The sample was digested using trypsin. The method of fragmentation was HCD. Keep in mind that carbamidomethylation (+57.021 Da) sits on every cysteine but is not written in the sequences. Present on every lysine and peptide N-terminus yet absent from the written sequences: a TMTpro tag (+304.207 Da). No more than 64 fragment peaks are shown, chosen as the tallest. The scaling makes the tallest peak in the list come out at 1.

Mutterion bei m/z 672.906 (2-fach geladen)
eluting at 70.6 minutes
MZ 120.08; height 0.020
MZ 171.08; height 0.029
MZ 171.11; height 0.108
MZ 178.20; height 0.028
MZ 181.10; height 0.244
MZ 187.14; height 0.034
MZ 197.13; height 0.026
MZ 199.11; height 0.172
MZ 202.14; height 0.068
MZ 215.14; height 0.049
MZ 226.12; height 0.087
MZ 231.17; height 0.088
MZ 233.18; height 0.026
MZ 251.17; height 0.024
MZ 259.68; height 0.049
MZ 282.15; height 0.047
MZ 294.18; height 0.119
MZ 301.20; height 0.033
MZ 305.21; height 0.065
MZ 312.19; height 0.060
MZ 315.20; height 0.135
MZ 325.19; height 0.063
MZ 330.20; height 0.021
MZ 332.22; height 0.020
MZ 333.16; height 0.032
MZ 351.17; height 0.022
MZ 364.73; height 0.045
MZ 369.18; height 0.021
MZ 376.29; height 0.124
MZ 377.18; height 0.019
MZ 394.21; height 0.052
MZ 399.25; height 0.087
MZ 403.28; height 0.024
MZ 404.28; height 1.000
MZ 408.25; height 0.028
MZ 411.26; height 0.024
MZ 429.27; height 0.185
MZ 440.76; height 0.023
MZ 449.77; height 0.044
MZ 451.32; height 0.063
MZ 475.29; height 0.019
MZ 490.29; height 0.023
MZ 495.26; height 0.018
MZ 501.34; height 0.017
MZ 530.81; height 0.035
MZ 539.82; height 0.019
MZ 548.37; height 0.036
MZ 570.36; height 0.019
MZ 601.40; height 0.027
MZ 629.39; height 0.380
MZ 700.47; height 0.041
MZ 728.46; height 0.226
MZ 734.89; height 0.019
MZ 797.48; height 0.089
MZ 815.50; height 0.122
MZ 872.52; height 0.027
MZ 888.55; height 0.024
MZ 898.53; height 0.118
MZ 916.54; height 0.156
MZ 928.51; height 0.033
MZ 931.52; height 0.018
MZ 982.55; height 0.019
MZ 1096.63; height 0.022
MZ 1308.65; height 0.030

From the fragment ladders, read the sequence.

The 2+ precursor ion, m/z 672.906, has neutral mass 1343.797 Da.

From a start of water plus a proton (19.018), the y ions read from the C-terminal end:
y2 231.17: +212.15 = a gap that could be L/I + V
y3 332.22: +101.05 = T
y4 429.27: +97.05 = P
From the end of the y ladder to the whole peptide (MH+): 915.53 = an unresolved gap

b-ion series, N-terminus onward, starting at 1.007 (a proton):
b1 404.28: +403.27 = V with the terminal +304.21
b2 501.34: +97.06 = P
b3 629.39: +128.05 = Q
b4 728.46: +99.07 = V
b5 815.50: +87.04 = S
b6 916.54: +101.04 = T

From these steps alone: VPQVSTPT{212.15}.

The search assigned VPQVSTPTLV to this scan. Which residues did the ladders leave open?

212.15 = LV (calculated 212.152)
Calculated mass 1343.799 Da; observed 1343.797 Da.

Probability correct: 0.99
Annotated peaks:
internal TP-CO 171.11
internal TP-H2O 181.10
internal TL-CO 187.14
internal TL-H2O 197.13
internal TP 199.11
internal TL 215.14
internal PQ 226.12
y2 231.17
internal PTL-H2O 294.18
intact tag 305.21
internal PTL 312.19
internal PQV 325.19
y3 332.22
a1 376.29
b1 404.28
y4-H2O 411.26
y4 429.27
b2 501.34
a3 601.40
b3 629.39
a4 700.47
b4 728.46
b5-H2O 797.48
b5 815.50
a6 888.55
b6-H2O 898.53
b6 916.54
b8-H2O 1096.63